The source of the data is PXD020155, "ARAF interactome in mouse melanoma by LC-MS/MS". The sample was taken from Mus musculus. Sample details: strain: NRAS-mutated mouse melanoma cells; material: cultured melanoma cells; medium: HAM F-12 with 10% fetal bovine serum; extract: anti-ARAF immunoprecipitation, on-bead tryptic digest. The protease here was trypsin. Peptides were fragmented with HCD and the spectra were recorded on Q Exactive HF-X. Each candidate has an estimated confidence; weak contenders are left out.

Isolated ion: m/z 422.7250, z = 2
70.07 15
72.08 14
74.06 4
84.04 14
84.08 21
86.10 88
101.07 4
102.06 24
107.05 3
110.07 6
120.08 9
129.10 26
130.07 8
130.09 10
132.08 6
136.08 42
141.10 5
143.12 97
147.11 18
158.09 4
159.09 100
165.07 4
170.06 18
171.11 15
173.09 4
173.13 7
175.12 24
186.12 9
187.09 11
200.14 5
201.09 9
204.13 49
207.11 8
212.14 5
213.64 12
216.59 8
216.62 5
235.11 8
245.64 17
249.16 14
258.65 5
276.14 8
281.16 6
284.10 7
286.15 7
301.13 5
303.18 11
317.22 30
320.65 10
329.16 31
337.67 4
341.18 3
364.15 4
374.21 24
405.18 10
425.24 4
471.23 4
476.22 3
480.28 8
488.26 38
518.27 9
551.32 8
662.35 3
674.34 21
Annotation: {"175.12": "y1+", "303.18": "y2+", "374.21": "y3+", "488.26": "y4+", "674.34": "y5+", "337.67": "y5++", "171.11": "b2+", "471.23": "b4+", "158.09": "y1-NH3+", "286.15": "y2-NH3+", "329.16": "y5-NH3++", "143.12": "a2+", "301.13": "int(WN)", "84.04": "imm. Q-NH3", "86.10": "imm. L/I", "101.07": "imm. Q", "159.09": "imm. W"}
Proposed peptide: GLWNAQR - secure
Chemical formula: C37H57N13O10
Theoretical neutral mass: 843.4351 Da
Error: +0.4 ppm
Explained intensity: 48%
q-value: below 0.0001
Source protein: HECT domain E3 ubiquitin protein ligase 4 (Hectd4, E9Q2E4)
Organism: Mus musculus
Probable second peptide in the scan: M(ox)KEIAEAYLGK, 3+, precursor 423.56. Ions: y1+ 147.11, y2+ 204.13, b2+ 276.14, y3+ 317.22, b3+ 405.18, y4+ 480.28, b4+ 518.27, y5+ 551.32